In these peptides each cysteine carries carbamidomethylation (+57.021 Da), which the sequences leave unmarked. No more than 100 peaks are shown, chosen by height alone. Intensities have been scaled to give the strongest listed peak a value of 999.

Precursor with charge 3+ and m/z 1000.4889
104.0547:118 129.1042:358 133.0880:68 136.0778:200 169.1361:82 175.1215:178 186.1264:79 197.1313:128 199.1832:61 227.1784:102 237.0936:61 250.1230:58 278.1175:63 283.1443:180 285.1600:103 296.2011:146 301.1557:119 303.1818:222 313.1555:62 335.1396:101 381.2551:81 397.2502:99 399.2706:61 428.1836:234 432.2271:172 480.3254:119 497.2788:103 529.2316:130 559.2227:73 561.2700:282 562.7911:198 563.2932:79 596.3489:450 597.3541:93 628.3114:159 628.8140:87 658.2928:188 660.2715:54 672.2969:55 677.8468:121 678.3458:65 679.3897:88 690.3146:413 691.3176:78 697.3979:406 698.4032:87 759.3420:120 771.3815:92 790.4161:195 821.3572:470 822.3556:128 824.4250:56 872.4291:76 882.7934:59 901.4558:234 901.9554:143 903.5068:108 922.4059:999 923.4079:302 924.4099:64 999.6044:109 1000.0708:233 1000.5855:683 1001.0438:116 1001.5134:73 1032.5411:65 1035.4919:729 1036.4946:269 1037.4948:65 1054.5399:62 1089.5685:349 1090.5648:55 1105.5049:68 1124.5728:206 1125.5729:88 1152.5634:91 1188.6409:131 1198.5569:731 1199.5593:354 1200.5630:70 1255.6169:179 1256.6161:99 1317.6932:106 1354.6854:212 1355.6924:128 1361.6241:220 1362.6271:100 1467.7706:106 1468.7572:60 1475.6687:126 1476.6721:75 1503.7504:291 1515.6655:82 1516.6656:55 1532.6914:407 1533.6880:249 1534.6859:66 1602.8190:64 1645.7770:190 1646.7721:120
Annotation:
mz,ion
175.1215,y1 +R
303.1818,y2 +Q
432.2271,y3 +E
561.2700,y4 +E
690.3146,y5 +E
821.3572,y6 +M
922.4059,y7 +T
1035.4919,y8 +L
1198.5569,y9 +Y
1361.6241,y10 +Y
1475.6687,y11 +N
1532.6914,y12 +G
1645.7770,y13 +L
301.1557,b3 +DGK
497.2788,b5 +PV
596.3489,b6 +V
697.3979,b7 +T
1124.5728,b11
562.7911,b11²⁺
1255.6169,b12 +M
628.3114,b12²⁺
1354.6854,b13 +V
677.8468,b13²⁺
1467.7706,b14 +L
901.4558,b17²⁺ +GNY
1515.6655,y12-NH3
283.1443,b3-H2O
679.3897,b7-H2O
169.1361,int(PV-CO)
186.1264,int(GK)
197.1313,int(PV)
250.1230,int(NY-CO)
278.1175,int(NY)
285.1600,int(LGN)
296.2011,int(PVV)
313.1555,int(PSQ)
335.1396,int(GNY)
397.2502,int(PVVT)
428.1836,int(PSQD)
559.2227,int(PSQDM)
658.2928,int(PSQDMV)
104.0547,imm M
136.0778,imm Y
563.2932,b11²⁺+i
597.3541,b6+i
628.8140,b12²⁺+i
678.3458,b13²⁺+i
691.3176,y5+i
698.4032,b7+i
822.3556,y6+i
901.9554,b17²⁺+i
923.4079,y7+i
924.4099,y7+2i
1036.4946,y8+i
1037.4948,y8+2i
1125.5729,b11+i
1199.5593,y9+i
1200.5630,y9+2i
1256.6161,b12+i
1355.6924,b13+i
1362.6271,y10+i
1476.6721,y11+i
1516.6656,y12-NH3+i
1533.6880,y12+i
1534.6859,y12+2i
1646.7721,y13+i
Likeliest peptide: DGKPVVTPSQDMVLGNYYLTMEEEQR, probability 0.99
PTMs: none
Elemental formula: C129H203N33O45S2
Error: +13.2 ppm
Share of listed intensity explained: 74%
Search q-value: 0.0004
Neutral mass: 2998.445 Da
Order not shown by the fragments: D1-K3, P4-V5, P8-D11
Probably co-isolated: LLATVGEEVGELGSEQLTR (2+, m/z 1001.04): b2 227.1784, y7 790.4161, y8 903.5068, y9 1032.5411, y10 1089.5685, y11 1188.6409, y14 1503.7504, y15 1602.8190

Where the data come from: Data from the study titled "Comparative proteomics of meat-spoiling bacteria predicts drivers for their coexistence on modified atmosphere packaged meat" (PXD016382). The sample: material: bacterial cells; medium: meat simulation medium; time: exponential growth phase. Cleavage enzyme: trypsin. Measured on Q Exactive HF-X (HCD).